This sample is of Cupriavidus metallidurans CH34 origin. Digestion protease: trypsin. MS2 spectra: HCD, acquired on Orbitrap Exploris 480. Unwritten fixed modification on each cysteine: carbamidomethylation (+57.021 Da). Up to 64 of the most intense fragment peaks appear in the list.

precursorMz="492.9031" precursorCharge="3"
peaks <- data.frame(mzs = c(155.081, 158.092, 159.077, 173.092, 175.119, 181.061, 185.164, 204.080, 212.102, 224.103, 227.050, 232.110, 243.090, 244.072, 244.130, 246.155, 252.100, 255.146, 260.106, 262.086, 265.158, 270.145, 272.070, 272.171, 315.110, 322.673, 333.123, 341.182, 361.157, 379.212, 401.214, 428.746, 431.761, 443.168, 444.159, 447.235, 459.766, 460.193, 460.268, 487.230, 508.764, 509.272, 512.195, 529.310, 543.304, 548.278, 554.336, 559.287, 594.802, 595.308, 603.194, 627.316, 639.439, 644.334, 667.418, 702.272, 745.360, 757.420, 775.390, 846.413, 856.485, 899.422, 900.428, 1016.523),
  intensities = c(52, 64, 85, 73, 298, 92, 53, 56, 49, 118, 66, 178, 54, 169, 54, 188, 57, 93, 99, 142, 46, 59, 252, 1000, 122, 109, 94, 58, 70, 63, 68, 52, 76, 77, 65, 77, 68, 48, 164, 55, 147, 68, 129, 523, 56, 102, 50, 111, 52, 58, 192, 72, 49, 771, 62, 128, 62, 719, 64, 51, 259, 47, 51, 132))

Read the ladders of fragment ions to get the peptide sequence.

For precursor m/z 492.9031 and charge 3+: neutral mass 1475.687 Da.

The y ions, taken from the C-terminus, build up from water plus a proton (19.018):
y1 175.119: +156.101 = R
y2 272.171: +97.052 = P
y3 401.214: +129.043 = E
y4 529.310: +128.096 = K
y5 644.334: +115.024 = D
y6 757.420: +113.086 = L/I
y7 856.485: +99.065 = V
y8 1016.523: +160.038 = C(+57.02)
Last y -> MH+ (whole peptide): 460.17 = an unread stretch

Partial sequence: <gap 460.17>CVLDKEPR. L is written for L/I.

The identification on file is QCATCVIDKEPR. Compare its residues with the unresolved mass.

460.17 Da is QC(cam)AT, whose residues add up to 460.174.
Peptide mass: 1475.686 Da (calculated).

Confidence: 99%
Peak annotations: 155.081: internal-AT-H2O; 158.092: y1-NH3; 173.092: internal-AT; 175.119: y1; 232.110: internal-CV-CO; 244.130: internal-DK; 255.146: y2-NH3; 260.106: internal-CV; 262.086: internal-TC; 265.158: y4++; 272.070: b2-NH3; 272.171: y2; 315.110: internal-CAT-H2O; 322.673: y5++; 333.123: internal-CAT; 361.157: internal-TCV; 379.212: y6++; 401.214: y3; 428.746: y7++; 443.168: b4-H2O; 444.159: b4-NH3; 487.230: prec-NH3+++; 508.764: y8++; 529.310: y4; 559.287: y9++; 594.802: y10++; 595.308: y10++ 13C; 627.316: y5-NH3; 644.334: y5; 702.272: b6-H2O; 757.420: y6; 856.485: y7; 1016.523: y8